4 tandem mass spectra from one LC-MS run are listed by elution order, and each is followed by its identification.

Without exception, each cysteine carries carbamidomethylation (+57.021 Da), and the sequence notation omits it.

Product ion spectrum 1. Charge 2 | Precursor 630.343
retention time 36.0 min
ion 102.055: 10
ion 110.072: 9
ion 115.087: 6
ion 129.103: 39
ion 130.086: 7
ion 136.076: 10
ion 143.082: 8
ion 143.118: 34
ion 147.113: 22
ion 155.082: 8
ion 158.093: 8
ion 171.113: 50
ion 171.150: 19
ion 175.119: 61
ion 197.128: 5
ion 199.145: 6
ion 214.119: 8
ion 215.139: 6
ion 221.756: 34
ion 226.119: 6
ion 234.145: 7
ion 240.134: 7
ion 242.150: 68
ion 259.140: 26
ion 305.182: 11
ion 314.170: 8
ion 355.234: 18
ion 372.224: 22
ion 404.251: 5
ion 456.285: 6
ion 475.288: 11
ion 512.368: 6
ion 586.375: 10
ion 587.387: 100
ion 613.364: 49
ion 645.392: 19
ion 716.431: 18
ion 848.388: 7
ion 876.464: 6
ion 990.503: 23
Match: VAVNCAGIAVASK [confident, 99%]
Elemental formula: C53H94N16O17S | Share of listed intensity explained: 43% | Residues whose order the peaks leave open: V1-A2, G7-I8
Peak assignments: 147.11 -> y1, 234.15 -> y2, 305.18 -> y3, 404.25 -> y4, 475.29 -> y5, 645.39 -> y7, 716.43 -> y8, 876.46 -> y9, 990.50 -> y10, 171.11 -> b2, 129.10 -> y1-H2O, 130.09 -> y1-NH3, 143.12 -> a2, 242.15 -> int. AGI, 355.23 -> int. IAVA

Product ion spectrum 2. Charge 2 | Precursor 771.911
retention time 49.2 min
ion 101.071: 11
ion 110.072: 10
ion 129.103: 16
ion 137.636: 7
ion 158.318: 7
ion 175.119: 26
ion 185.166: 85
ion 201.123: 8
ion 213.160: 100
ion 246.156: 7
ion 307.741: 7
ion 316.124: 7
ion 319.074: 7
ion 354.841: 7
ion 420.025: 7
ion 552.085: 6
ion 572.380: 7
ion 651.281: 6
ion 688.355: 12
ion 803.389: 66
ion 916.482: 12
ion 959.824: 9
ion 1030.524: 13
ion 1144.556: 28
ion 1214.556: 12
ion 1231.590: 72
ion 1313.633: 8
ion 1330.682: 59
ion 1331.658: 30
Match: IVVSNNIDEEALAR [confident, 99%]
Elemental formula: C65H111N19O24 | Share of listed intensity explained: 69% | Residues whose order the peaks leave open: I1-V2, E9-L12
Peak assignments: 175.12 -> y1, 246.16 -> y2, 688.36 -> y6, 803.39 -> y7, 916.48 -> y8, 1030.52 -> y9, 1144.56 -> y10, 1231.59 -> y11, 213.16 -> b2, 1214.56 -> y11-NH3, 1313.63 -> y12-NH3, 185.17 -> a2, 316.12 -> int. SNN

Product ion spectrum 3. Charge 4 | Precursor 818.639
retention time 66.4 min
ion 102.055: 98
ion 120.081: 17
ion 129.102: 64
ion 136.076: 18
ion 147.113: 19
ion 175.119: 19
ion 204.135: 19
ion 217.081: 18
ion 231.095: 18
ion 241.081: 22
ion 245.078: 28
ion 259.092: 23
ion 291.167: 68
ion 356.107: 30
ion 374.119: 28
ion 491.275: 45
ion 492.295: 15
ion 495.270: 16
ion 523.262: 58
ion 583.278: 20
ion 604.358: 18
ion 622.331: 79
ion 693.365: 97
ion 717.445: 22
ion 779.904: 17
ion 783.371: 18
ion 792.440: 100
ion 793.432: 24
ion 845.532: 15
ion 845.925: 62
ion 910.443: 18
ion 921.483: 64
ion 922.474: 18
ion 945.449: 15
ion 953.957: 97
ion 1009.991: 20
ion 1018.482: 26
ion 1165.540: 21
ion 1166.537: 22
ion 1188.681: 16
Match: SGQHLVAVEEDAESEDEEEEDVKLLSISGK [confident, 99%]
Elemental formula: C136H219N35O58 | Share of listed intensity explained: 88% | Residues whose order the peaks leave open: S1-L5, E10-D11, D16-E19, E20-V22, S26-I27
Peak assignments: 147.11 -> y1, 204.14 -> y2, 291.17 -> y3, 491.28 -> y5, 604.36 -> y6, 717.45 -> y7, 845.53 -> y8, 1188.68 -> y11, 845.93 -> y15(2+), 910.44 -> y16(2+), 953.96 -> y17(2+), 1018.48 -> y18(2+), 523.26 -> b5, 622.33 -> b6, 693.37 -> b7, 792.44 -> b8, 921.48 -> b9, 1165.54 -> b11, 583.28 -> b11(2+), 129.10 -> y1-H2O, 779.90 -> y14-NH3(2+), 945.45 -> y17-NH3(2+), 495.27 -> a5, 217.08 -> int. ES, 241.08 -> int. EE-H2O, 245.08 -> int. ED, 259.09 -> int. EE, 356.11 -> int. EED-H2O, 374.12 -> int. EED, 102.06 -> imm. E, 1166.54 -> b11 13C

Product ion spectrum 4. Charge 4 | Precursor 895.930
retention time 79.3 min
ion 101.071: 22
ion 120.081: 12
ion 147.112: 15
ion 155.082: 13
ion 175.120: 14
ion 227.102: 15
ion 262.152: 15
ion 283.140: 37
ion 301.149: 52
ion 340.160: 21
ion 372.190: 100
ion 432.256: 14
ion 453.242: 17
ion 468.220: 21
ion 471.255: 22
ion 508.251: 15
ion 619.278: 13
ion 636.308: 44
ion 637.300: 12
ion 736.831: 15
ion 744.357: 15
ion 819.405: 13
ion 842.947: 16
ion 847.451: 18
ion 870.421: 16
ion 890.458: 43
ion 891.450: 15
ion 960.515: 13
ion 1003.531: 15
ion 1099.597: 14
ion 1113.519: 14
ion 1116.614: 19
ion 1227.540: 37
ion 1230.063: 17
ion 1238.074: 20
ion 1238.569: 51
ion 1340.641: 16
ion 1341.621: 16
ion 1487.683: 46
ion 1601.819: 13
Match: ATQAVPAPNQQPEVFCNQIFINNEWHDAVSR [fairly confident, 90%]
Elemental formula: C157H234N46O49S | Share of listed intensity explained: 71% | Residues whose order the peaks leave open: A1-Q3, P6-Q11, P12-I19, N23-E24, W25-D27, A28-V29
Peak assignments: 175.12 -> y1, 262.15 -> y2, 432.26 -> y4, 870.42 -> y7, 1113.52 -> y9, 1227.54 -> y10, 1340.64 -> y11, 1487.68 -> y12, 744.36 -> y12(2+), 1238.07 -> y20(2+), 301.15 -> b3, 372.19 -> b4, 471.26 -> b5, 155.08 -> b2-H2O, 283.14 -> b3-H2O, 453.24 -> b5-H2O, 227.10 -> int. PE, 340.16 -> int. PNQ, 468.22 -> int. PNQQ, 508.25 -> int. PAPNQ, 636.31 -> int. PAPNQQ, 101.07 -> imm. Q, 120.08 -> imm. F, 1238.57 -> y20(2+) 13C

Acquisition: Organism of origin: Homo sapiens. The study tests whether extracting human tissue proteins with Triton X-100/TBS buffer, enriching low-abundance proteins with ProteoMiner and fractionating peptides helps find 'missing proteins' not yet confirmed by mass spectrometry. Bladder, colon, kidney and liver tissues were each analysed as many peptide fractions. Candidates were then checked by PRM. Sample details: material: liver tissue; method: LC-MS/MS, Q Exactive HF. Fragmentation by HCD.